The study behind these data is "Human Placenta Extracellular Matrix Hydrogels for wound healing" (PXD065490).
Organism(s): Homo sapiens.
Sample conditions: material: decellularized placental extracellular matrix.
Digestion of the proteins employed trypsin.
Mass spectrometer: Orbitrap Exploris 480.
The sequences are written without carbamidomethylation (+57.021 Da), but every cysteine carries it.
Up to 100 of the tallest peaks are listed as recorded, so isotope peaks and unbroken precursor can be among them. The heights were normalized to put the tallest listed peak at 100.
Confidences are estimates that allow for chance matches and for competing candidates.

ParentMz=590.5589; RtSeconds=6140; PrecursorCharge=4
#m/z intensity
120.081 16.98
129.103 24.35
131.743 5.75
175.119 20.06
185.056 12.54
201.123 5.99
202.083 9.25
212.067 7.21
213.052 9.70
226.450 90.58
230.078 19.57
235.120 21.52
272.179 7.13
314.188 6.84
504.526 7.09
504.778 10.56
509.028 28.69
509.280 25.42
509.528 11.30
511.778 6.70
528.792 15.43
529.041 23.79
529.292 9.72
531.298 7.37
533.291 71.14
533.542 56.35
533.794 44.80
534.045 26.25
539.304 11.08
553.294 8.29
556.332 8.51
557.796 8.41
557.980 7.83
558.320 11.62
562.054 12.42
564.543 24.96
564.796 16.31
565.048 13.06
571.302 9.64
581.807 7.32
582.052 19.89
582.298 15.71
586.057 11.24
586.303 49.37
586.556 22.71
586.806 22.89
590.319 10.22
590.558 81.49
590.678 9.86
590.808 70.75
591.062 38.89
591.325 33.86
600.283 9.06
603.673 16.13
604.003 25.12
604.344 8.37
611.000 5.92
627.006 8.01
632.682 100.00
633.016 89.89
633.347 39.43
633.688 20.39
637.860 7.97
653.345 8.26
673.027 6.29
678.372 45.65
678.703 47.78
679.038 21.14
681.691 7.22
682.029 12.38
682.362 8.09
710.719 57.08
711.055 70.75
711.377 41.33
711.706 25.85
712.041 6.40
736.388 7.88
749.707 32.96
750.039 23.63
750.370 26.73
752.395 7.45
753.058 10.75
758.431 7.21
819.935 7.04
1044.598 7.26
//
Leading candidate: DNPHSHRIQNVVTSFAPQRR
Probability: 99%
Mods: none | Chemical formula: C100H159N37O30 | Calculated monoisotopic mass: 2358.2054 Da | Bonds covered: 12 of 19 | From protein: Laminin subunit beta-2 (LAMB2, P55268) | Position in protein: 101-120 | Taxon: Homo sapiens
Explained peaks: 120.081 is imm. F | 175.119 is y1 | 202.083 is a2 | 212.067 is b2-H2O | 213.052 is b2-NH3 | 230.078 is b2 | 314.188 is y5 2+ | 509.028 is y17 4+ | 509.280 is y17 4+ isotope | 509.528 is y17 4+ 2nd isotope | 531.298 is y9 2+ | 533.291 is y18 4+ | 533.542 is y18 4+ isotope | 533.794 is y18 4+ 2nd isotope | 534.045 is y18 4+ 3rd isotope | 539.304 is y4-NH3 | 556.332 is y4 | 557.980 is y14 3+ | 558.320 is y14 3+ isotope | 586.057 is precursor-H2O 4+ | 586.303 is precursor-NH3 4+ | 586.556 is precursor-NH3 4+ isotope | 586.806 is precursor-NH3 4+ 2nd isotope | 590.558 is precursor 4+ | 590.808 is precursor 4+ isotope | 591.062 is precursor 4+ 2nd isotope | 600.283 is b10 2+ | 603.673 is y15 3+ | 604.003 is y15 3+ isotope | 632.682 is y16 3+ | 633.016 is y16 3+ isotope | 633.347 is y16 3+ 2nd isotope | 637.860 is y11 2+ | 678.372 is y17 3+ | 678.703 is y17 3+ isotope | 679.038 is y17 3+ 2nd isotope | 710.719 is y18 3+ | 711.055 is y18 3+ isotope | 758.431 is y13 2+